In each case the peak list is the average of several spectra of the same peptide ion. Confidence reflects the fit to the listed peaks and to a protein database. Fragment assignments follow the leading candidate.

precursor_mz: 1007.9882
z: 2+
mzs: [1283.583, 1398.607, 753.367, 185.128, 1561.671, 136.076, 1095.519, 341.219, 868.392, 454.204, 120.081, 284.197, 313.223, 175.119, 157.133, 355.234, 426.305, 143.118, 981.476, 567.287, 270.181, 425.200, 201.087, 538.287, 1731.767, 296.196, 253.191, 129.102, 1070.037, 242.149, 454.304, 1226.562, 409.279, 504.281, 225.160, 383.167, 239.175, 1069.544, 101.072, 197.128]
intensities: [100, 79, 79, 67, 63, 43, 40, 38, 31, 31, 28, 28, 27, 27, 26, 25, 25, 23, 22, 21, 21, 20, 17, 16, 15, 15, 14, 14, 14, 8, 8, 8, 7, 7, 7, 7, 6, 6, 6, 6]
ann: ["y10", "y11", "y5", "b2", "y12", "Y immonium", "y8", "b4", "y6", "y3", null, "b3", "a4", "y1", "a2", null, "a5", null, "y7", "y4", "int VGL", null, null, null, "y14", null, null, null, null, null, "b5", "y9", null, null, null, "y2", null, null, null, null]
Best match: LAVGLYDGMNLDWLAY(no2)R (confident)
Modified residues: nitration on Y16
Share of listed intensity explained: 77%
Bond coverage: 15 of 16
From protein: Tryptophanase (tnaA, P0A853)
Position in protein: 318-334
Residues the ladder does not order: L1-A2

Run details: Sampled organism(s): Escherichia coli. The peptide ions were fragmented by HCD.